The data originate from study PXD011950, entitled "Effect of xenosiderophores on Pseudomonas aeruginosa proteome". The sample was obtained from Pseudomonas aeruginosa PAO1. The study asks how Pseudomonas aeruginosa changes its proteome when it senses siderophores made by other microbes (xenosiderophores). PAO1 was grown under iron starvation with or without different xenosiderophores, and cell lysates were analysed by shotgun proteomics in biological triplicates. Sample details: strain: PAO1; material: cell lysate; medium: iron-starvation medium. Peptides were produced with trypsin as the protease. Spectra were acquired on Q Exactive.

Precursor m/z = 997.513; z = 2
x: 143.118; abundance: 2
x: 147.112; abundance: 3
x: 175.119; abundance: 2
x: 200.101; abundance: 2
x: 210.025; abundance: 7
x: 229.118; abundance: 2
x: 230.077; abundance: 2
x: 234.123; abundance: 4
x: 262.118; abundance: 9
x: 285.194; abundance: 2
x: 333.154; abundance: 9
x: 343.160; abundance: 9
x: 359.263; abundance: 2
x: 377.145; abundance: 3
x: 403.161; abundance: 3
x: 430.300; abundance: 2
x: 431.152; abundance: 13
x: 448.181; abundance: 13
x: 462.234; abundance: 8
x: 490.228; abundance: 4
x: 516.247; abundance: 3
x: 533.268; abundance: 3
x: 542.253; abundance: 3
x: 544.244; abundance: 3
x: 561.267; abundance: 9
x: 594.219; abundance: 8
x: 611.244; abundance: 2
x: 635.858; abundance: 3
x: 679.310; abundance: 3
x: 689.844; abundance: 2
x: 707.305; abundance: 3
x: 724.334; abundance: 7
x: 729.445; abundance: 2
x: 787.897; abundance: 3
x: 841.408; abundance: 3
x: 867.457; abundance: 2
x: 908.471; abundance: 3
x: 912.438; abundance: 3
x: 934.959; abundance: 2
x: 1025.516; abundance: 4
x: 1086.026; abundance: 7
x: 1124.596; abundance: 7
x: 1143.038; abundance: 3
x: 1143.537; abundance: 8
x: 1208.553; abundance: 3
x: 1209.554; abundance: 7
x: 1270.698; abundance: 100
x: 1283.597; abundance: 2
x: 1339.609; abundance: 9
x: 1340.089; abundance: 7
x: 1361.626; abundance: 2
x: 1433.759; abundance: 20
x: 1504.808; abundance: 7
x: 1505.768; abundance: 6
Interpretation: LDNFAYPSTQQGLEALVK
ID confidence: very high
Alternative assignments: none
Molecular formula: C90H140N22O29
Monoisotopic mass: 1993.0157 Da
Backbone bonds with an ion: 9 of 17
Protein match: Type II secretion system core protein G (xcpT, Q00514)
Organism: Pseudomonas aeruginosa
Measured neutral mass: 1993.011 Da
Order not shown by the fragments: L1-D2, P7-Q11, G12-E14, L16-V17
Annotation:
x: 143.118; abundance: 2; ion: none
x: 147.112; abundance: 3; ion: y1+
x: 175.119; abundance: 2; ion: none
x: 200.101; abundance: 2; ion: none
x: 210.025; abundance: 7; ion: none
x: 229.118; abundance: 2; ion: b2+
x: 230.077; abundance: 2; ion: internal DN
x: 234.123; abundance: 4; ion: internal NF-CO
x: 262.118; abundance: 9; ion: internal NF
x: 285.194; abundance: 2; ion: none
x: 333.154; abundance: 9; ion: internal NFA
x: 343.160; abundance: 9; ion: b3+
x: 359.263; abundance: 2; ion: y3+
x: 377.145; abundance: 3; ion: internal DNF
x: 403.161; abundance: 3; ion: none
x: 430.300; abundance: 2; ion: y4+
x: 431.152; abundance: 13; ion: none
x: 448.181; abundance: 13; ion: internal DNFA
x: 462.234; abundance: 8; ion: a4+
x: 490.228; abundance: 4; ion: b4+
x: 516.247; abundance: 3; ion: none
x: 533.268; abundance: 3; ion: a5+
x: 542.253; abundance: 3; ion: internal PSTQQ
x: 544.244; abundance: 3; ion: b5-NH3+
x: 561.267; abundance: 9; ion: b5+
x: 594.219; abundance: 8; ion: none
x: 611.244; abundance: 2; ion: none
x: 635.858; abundance: 3; ion: y12++
x: 679.310; abundance: 3; ion: none
x: 689.844; abundance: 2; ion: none
x: 707.305; abundance: 3; ion: b6-NH3+
x: 724.334; abundance: 7; ion: b6+
x: 729.445; abundance: 2; ion: y7+
x: 787.897; abundance: 3; ion: none
x: 841.408; abundance: 3; ion: none
x: 867.457; abundance: 2; ion: none
x: 908.471; abundance: 3; ion: none
x: 912.438; abundance: 3; ion: none
x: 934.959; abundance: 2; ion: none
x: 1025.516; abundance: 4; ion: none
x: 1086.026; abundance: 7; ion: none
x: 1124.596; abundance: 7; ion: none
x: 1143.038; abundance: 3; ion: none
x: 1143.537; abundance: 8; ion: none
x: 1208.553; abundance: 3; ion: none
x: 1209.554; abundance: 7; ion: none
x: 1270.698; abundance: 100; ion: y12+
x: 1283.597; abundance: 2; ion: none
x: 1339.609; abundance: 9; ion: none
x: 1340.089; abundance: 7; ion: none
x: 1361.626; abundance: 2; ion: none
x: 1433.759; abundance: 20; ion: y13+
x: 1504.808; abundance: 7; ion: y14+
x: 1505.768; abundance: 6; ion: none